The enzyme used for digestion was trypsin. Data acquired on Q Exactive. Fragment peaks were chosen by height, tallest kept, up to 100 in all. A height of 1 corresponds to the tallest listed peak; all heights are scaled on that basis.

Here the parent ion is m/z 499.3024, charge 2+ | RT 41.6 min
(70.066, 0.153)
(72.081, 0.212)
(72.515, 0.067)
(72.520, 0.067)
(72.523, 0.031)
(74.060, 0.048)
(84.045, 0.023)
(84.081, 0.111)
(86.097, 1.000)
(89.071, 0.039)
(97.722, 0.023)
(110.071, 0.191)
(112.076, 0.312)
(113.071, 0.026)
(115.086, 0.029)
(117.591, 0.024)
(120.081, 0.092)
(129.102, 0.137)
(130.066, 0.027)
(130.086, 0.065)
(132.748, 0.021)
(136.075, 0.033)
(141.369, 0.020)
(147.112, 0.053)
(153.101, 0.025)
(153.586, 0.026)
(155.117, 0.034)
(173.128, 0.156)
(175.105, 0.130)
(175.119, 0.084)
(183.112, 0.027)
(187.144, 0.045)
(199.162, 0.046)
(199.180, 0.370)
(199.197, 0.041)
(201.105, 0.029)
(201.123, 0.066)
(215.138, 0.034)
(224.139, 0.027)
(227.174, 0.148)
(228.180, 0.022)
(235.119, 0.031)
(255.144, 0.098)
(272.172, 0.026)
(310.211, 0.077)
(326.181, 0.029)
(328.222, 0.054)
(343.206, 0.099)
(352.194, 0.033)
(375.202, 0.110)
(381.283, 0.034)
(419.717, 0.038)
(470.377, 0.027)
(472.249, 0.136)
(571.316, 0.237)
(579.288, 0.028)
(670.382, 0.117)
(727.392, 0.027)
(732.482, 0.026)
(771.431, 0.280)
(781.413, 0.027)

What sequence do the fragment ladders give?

The neutral mass is 996.590 Da for the 2+ precursor at m/z 499.3024.

Reading the y ions from the C-terminus, with water plus a proton (19.018) as the start:
y1 175.119: +156.101 = R
y2 272.172: +97.053 = P
y3 343.206: +71.034 = A
y4 472.249: +129.043 = E
y5 571.316: +99.067 = V
y6 670.382: +99.066 = V
y7 771.431: +101.049 = T
Taking the last y ion from MH+ leaves 226.17 = maybe L/I + L/I

Start at 1.007 (a proton) and follow the b series from the N-terminus:
b2 227.174: +226.167 = maybe L/I + L/I
b3 328.222: +101.048 = T

Reading, N- to C-terminus: [gap 226.167]TVVEAPR (unresolved stretches are given as masses).

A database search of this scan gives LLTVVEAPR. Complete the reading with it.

226.167: LL, 226.168 by calculation
Calculated mass 996.597 Da; observed 996.590 Da.

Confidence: 99%
Marked peaks: {"y1": 175.119, "y2": 272.172, "y3": 343.206, "y4": 472.249, "y5": 571.316, "y6": 670.382, "y7": 771.431, "b2": 227.174, "b3": 328.222, "y2-NH3": 255.144, "y3-NH3": 326.181, "b3-H2O": 310.211, "a2": 199.180, "int(TV-CO)": 173.128, "int(TV-H2O)": 183.112, "int(LT-CO)": 187.144, "int(TV)": 201.123, "int(LT)": 215.138, "Imm-P": 70.066, "Imm-V": 72.081, "Imm-T": 74.060, "Imm-E-H2O": 84.045, "Imm-L/I": 86.097}